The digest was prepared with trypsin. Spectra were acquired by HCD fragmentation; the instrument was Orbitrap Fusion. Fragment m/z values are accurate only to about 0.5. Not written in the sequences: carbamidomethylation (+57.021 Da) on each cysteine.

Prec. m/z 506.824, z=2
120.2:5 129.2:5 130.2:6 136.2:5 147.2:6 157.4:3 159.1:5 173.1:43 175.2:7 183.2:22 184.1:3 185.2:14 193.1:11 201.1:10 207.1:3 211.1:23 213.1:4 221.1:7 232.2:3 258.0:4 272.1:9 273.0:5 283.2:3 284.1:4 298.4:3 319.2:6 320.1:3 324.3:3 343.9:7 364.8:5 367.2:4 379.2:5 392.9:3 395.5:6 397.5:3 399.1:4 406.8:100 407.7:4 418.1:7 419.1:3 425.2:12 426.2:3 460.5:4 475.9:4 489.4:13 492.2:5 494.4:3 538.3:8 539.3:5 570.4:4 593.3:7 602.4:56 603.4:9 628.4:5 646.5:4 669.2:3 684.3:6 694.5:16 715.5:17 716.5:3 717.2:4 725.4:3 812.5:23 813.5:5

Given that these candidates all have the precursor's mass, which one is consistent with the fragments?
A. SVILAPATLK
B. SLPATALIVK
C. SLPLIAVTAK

The peptide is SLPLIAVTAK (C). Matched b and y fragment ions: 1 for A, 7 for B and 11 for C.

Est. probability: 99%
Labelled peaks:
130.2	y1-NH3
147.2	y1
173.1	a2
183.2	b2-H2O
201.1	b2
319.2	y3
406.8	y8++
489.4	y5
602.4	y6
603.4	y6 isotope
694.5	b7
715.5	y7
716.5	y7 isotope
812.5	y8
813.5	y8 isotope